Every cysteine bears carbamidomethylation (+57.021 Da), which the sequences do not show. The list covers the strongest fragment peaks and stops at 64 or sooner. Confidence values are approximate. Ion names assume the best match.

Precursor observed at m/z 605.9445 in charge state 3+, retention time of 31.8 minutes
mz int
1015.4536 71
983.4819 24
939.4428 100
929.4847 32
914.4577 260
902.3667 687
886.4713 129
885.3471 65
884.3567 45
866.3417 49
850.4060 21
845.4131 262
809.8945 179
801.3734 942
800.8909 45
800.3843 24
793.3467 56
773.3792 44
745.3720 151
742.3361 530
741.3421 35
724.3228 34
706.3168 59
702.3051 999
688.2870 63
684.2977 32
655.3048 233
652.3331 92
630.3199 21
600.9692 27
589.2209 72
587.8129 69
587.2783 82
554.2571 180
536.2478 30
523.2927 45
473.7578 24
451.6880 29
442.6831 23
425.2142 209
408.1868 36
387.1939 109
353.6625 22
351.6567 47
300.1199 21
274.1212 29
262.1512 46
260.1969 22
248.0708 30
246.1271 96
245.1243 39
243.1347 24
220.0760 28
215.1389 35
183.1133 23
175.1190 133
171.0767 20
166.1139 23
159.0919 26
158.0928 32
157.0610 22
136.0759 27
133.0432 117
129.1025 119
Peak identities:
Imm-C(cam)	133.0432
Imm-Y	136.0759
y1-NH3	158.0928
y1	175.1190
b2-H2O	183.1133
internal-CS-CO	220.0760
y2-NH3	245.1243
internal-IC-CO	246.1271
internal-CS	248.0708
y2	262.1512
internal-IC	274.1212
b6++	351.6567
y3-NH3	408.1868
y3	425.2142
y7-H2O++	442.6831
y7++	451.6880
y4-H2O	536.2478
y4	554.2571
b5	587.2783
y5	655.3048
b6-H2O	684.2977
b6	702.3051
y6-H2O	724.3228
y6	742.3361
a7	773.3792
b7	801.3734
y7-H2O	884.3567
y7-NH3	885.3471
y7	902.3667
b8	914.4577
y8	1015.4536
Best match: ISRDDDVICSTEYSR [confident, 99%]
Precursor mass error: +0.6 ppm; Share of listed intensity explained: 72%; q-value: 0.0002; Precursor neutral mass: 1814.812 Da; Residues whose order the peaks leave open: I1-D5

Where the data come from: Sample from Sus scrofa domesticus. Sample details: material: decellularized heart extracellular matrix hydrogel. Digestion was done with trypsin. Acquisition: HCD on Q Exactive HF.